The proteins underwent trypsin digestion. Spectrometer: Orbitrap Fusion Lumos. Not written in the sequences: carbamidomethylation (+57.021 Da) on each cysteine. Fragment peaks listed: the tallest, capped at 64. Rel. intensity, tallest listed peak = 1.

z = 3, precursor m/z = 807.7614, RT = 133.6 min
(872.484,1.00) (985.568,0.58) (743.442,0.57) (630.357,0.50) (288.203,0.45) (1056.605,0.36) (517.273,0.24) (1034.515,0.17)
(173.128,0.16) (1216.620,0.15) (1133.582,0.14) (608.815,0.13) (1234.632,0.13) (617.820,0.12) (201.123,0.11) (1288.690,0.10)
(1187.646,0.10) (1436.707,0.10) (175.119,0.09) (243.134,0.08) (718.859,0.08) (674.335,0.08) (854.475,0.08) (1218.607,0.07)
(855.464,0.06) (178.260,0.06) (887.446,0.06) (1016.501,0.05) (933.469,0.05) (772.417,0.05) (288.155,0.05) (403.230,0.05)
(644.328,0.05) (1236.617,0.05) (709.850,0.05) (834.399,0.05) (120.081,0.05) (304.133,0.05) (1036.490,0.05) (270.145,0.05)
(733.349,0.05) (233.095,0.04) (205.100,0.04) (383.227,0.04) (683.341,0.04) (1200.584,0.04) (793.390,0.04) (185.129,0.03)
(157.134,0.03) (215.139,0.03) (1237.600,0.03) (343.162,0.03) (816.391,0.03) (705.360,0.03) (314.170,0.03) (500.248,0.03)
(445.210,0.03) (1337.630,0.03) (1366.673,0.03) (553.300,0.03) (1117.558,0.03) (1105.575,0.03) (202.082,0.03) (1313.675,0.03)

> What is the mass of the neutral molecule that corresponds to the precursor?
2420.262 Da, the result of (m/z minus 1.00728) times 3.

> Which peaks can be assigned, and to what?
y1 +R at 175.119, y2 +I at 288.203, y3 +D at 403.230, y4 +N at 517.273, y5 +I at 630.357, y6 +I at 743.442, y7 +E at 872.484, y8 +I at 985.568, y9 +A at 1056.605, y10 +M at 1187.646, y11 +T at 1288.690, b2 +SL at 201.123, b3 +S at 288.155, b6 +INE at 644.328, b7 +K at 772.417, b8 +D at 887.446, b9 +F at 1034.515, b10 +V at 1133.582, b11 +T at 1234.632, b11 2+ at 617.820, b12 2+ +M at 683.341, b13 +A at 1436.707, b13 2+ at 718.859, y4-NH3 at 500.248, y7-H2O at 854.475, y7-NH3 at 855.464, b3-H2O at 270.145, b4-H2O at 383.227, b9-H2O at 1016.501, b11-H2O at 1216.620, b11-H2O 2+ at 608.815, b12-H2O 2+ at 674.335, b13-H2O 2+ at 709.850, a2 at 173.128, int. AI-CO at 157.134, int. AI at 185.129, int. TM-CO at 205.100, int. IE-CO at 215.139, int. TM at 233.095, int. IE at 243.134, int. TMA at 304.133, int. AIE at 314.170, int. IND at 343.162, int. MAIE at 445.210, F immonium at 120.081

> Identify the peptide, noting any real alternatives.
SLSINEKDFVTMAIEIINDIR, probability 99%